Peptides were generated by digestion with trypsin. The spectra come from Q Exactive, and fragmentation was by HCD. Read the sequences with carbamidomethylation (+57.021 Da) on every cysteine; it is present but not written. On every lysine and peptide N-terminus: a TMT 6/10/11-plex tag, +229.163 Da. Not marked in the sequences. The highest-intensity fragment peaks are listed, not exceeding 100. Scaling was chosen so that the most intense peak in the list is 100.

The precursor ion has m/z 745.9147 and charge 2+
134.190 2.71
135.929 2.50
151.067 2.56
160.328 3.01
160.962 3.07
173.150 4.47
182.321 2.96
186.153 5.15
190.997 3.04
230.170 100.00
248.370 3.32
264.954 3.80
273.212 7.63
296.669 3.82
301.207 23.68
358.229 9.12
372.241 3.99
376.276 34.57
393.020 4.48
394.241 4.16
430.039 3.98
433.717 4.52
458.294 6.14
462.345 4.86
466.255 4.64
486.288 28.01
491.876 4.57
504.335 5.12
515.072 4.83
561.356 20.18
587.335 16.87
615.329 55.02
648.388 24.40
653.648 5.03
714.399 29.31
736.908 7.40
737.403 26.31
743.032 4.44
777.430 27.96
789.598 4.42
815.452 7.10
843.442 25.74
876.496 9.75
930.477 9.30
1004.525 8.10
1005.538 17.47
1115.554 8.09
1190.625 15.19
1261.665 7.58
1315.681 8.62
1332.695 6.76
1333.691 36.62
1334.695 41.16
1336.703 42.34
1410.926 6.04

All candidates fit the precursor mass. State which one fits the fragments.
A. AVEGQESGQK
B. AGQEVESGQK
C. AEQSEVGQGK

(B)
The b and y ions that match come to 11 for A, 16 for B and 6 for C.

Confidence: near certain, 99%
Peak identities: 376.28 (y1) | 504.34 (y2) | 561.36 (y3) | 648.39 (y4) | 777.43 (y5) | 876.50 (y6) | 1005.54 (y7) | 1190.63 (y9) | 301.21 (b1) | 358.23 (b2) | 486.29 (b3) | 615.33 (b4) | 714.40 (b5) | 843.44 (b6) | 930.48 (b7) | 1115.55 (b9) | 273.21 (a1) | 458.29 (a3) | 587.34 (a4) | 815.45 (a6) | 736.91 (prec-H2O++) | 737.40 (prec-NH3++) | 230.17 (intact tag)